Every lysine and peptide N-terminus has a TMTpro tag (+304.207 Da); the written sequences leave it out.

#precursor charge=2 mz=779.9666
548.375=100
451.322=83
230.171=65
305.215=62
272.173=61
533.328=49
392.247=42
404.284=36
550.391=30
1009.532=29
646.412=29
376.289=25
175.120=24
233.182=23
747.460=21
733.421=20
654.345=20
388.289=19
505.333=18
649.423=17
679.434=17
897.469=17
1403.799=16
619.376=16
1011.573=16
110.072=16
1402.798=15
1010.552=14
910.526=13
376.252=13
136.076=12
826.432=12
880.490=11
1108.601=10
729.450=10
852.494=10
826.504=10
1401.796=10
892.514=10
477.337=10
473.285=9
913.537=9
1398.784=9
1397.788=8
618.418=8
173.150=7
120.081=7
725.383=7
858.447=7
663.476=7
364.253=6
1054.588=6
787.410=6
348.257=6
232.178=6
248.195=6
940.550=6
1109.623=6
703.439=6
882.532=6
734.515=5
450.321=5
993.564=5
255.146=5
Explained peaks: y1 at 451.322; y2 at 550.391; y3 at 679.434; y4 at 826.504; y5 at 940.550; y6 at 1054.588; b1 at 392.247; b2 at 505.333; b3 at 619.376; b4 at 733.421; b5 at 880.490; b6 at 1009.532; b7 at 1108.601; a1 at 364.253; a2 at 477.337; a5 at 852.494; immonium F at 120.081; cleaved tag at 305.215
Possible peptides:
1. SINNFEVK: 0.99
Formula: C58[13C]14H117N13[15N]4O20 | Monoisotopic mass: 1557.9012 Da | Precursor error: +11.2 ppm | Explained intensity: 33% | Protein match: Caspase-3 (Casp3, P70677) | Protein positions: 12-19 | Organism: Mus musculus

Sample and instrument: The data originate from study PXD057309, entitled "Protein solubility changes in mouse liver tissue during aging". Species of origin: Mus musculus. Liver fractions run on short gels, in-gel trypsin digestion, TMT 18-plex labelling, pooled, basic pH reverse-phase offline fractionation, nano C18 acidic LC-MS/MS (90 min) in data-dependent HCD mode. Experimental condition: run type: fraction series; material: liver; fraction: 48. Proteolysis was carried out with trypsin. Acquired on Orbitrap Exploris 480 with HCD.